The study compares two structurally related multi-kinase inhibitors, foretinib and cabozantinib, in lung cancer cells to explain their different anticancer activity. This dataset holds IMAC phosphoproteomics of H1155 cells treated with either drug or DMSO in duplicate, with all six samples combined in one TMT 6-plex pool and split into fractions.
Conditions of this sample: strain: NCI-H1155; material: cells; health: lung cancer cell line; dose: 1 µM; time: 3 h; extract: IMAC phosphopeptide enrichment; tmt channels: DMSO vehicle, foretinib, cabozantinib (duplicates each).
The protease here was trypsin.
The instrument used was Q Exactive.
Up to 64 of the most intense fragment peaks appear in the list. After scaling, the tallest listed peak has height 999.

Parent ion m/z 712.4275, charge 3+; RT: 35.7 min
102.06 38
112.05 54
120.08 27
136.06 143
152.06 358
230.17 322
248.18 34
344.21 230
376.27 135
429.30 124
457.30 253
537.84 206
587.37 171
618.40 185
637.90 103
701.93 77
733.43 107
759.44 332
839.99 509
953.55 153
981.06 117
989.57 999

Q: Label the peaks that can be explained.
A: 376.27 is y1+ | 618.40 is y3+ | 733.43 is y4+ | 839.99 is y10++ | 344.21 is b1+ | 457.30 is b2+ | 537.84 is b5++ | 587.37 is b6++ | 637.90 is b7++ | 701.93 is b8++ | 759.44 is b9++ | 429.30 is a2+ | 102.06 is Imm-E | 230.17 is cleaved tag

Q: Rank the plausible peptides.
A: (+229.16)-NLPYK(+229.16)VTQDELK(+229.16)
Conf.: 99%